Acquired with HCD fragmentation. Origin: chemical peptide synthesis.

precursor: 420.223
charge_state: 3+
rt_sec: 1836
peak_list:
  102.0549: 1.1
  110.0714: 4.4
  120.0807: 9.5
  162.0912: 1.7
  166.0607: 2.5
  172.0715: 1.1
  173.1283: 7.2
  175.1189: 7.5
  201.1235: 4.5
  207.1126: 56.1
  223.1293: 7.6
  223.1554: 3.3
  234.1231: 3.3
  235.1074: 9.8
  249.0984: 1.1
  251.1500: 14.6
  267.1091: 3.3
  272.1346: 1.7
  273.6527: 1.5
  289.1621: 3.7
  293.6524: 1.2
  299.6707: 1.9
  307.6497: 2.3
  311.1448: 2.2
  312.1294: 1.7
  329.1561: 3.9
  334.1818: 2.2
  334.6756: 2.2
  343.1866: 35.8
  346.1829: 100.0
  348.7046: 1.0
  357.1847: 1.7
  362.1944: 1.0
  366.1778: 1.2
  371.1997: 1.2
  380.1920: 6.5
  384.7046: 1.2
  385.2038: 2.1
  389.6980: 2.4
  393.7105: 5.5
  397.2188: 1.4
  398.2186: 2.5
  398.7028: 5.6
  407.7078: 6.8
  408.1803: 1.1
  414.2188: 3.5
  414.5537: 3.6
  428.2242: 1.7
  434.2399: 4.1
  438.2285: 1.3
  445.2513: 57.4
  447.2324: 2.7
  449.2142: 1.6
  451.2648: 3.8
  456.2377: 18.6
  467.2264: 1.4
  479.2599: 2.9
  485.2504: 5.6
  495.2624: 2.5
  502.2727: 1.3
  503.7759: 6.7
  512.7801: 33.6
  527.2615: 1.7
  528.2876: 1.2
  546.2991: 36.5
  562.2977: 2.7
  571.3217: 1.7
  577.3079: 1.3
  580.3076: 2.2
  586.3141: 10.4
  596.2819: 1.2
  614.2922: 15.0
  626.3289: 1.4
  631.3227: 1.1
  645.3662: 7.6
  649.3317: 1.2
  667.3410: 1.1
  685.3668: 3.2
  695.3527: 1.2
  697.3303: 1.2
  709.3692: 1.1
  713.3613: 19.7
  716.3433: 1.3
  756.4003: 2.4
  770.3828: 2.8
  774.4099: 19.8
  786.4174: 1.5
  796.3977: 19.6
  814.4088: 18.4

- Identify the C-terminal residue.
  R, that is, arginine.

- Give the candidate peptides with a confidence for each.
    SFLHEVTVGNR, probability 0.99

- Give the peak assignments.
  y3+ at 346.1829 | y4+ at 445.2513 | a2+ at 207.1126 | y5+ at 546.2991 | y9++ at 512.7801 | y7+ at 774.4099 | b6+ at 713.3613 | b7-H2O+ at 796.3977 | y8++ at 456.2377 | b7+ at 814.4088 | b5+ at 614.2922 | internal LH at 251.1500 | y10++ at 586.3141 | b2+ at 235.1074 | Imm-F at 120.0807 | y4++ at 223.1293 | y6+ at 645.3662 | y1+ at 175.1189 | internal VT-CO at 173.1283 | b7++ at 407.7078 | y9-H2O++ at 503.7759 | internal LHE at 380.1920 | b7-H2O++ at 398.7028 | b4+ at 485.2504 | internal VT at 201.1235 | Imm-H at 110.0714 | y3-NH3+ at 329.1561 | y2+ at 289.1621 | precursor-H2O+++ isotope at 414.5537 | precursor-H2O+++ at 414.2188 | internal LH-CO at 223.1554 | b4-H2O++ at 234.1231 | internal HE at 267.1091 | a6+ at 685.3668 | internal LHEV at 479.2599 | y8-H2O++ at 447.2324 | internal FLH at 398.2186 | y7-H2O+ at 756.4003 | b5++ at 307.6497 | b6++ at 357.1847 | y2-NH3+ at 272.1346 | internal FLHE at 527.2615 | y4-NH3+ at 428.2242 | y5++ at 273.6527 | a7+ at 786.4174 | internal HEVT at 467.2264 | y10-H2O++ at 577.3079 | internal HEV at 366.1778 | b6-H2O+ at 695.3527 | b5-H2O+ at 596.2819 | y5-H2O+ at 528.2876 | Imm-E at 102.0549 | internal HE-H2O at 249.0984 | internal GN at 172.0715

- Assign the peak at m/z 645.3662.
  m/z: 645.3662 | Ion: y6+ | Description: the last 6 residues (VTVGNR), charge 1+